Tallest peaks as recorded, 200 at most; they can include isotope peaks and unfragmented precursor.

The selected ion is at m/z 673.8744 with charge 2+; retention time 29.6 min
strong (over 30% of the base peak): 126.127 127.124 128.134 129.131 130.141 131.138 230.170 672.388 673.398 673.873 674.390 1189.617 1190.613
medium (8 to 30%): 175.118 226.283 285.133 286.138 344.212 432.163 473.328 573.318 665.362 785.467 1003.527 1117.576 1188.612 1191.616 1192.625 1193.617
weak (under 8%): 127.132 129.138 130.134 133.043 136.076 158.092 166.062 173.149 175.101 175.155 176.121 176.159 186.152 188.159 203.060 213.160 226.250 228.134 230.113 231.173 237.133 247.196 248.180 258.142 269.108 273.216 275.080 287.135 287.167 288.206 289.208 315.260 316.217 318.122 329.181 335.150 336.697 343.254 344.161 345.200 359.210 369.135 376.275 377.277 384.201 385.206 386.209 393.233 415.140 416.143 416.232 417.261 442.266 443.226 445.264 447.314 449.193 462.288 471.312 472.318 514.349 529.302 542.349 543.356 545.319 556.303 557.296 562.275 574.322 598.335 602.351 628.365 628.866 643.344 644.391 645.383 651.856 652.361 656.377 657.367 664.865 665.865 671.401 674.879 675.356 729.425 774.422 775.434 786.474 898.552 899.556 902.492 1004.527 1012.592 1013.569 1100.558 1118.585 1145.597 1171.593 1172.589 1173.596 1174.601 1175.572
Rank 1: (+229.16)-NTQVLINC(+57.02)R [firm]
Mods: a TMT 6/10/11-plex tag on the N-terminus and carbamidomethylation on C8 | Calculated monoisotopic mass: 1345.7339 Da | Intensity explained: 53% | Bonds covered: 7 of 8 | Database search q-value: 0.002 | From protein: Small nuclear ribonucleoprotein Sm D2 (SNRPD2, P62316) | Protein positions: 39-47 | Neutral mass: 1345.734 Da | Order not shown by the fragments: V4-L5
Fragment ions: {"126.127": "reporter", "127.124": "reporter", "127.132": "reporter", "128.134": "reporter", "129.131": "reporter", "129.138": "reporter", "130.134": "reporter", "130.141": "reporter", "131.138": "reporter", "133.043": "Imm-C(cam)", "158.092": "y1-NH3", "175.118": "y1", "176.121": "y1+i", "230.170": "intact tag", "231.173": "intact tag+i", "316.217": "a1", "318.122": "y2-NH3", "329.181": "internal TQV", "335.150": "y2", "344.212": "b1", "417.261": "a2", "432.163": "y3-NH3", "442.266": "internal TQVL", "443.226": "y7-NH3²⁺", "445.264": "b2", "449.193": "y3", "545.319": "a3", "556.303": "b3-NH3", "562.275": "y4", "573.318": "b3", "574.322": "b3+i", "664.865": "precursor-H2O²⁺", "665.362": "precursor-NH3²⁺", "665.865": "precursor-NH3²⁺+i", "673.873": "precursor²⁺", "774.422": "y6", "785.467": "b5", "786.474": "b5+i", "898.552": "b6", "899.556": "b6+i", "902.492": "y7", "1003.527": "y8", "1004.527": "y8+i", "1012.592": "b7"}

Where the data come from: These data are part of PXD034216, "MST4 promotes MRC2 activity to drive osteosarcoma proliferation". The sample under study is from Homo sapiens. Conditions of this sample: strain: SaOS-2; material: osteosarcoma cells; tmt mix: MST4 overexpression and empty vector control, three replicates each. The digestion used trypsin. The spectra come from Orbitrap Fusion, and fragmentation was by HCD.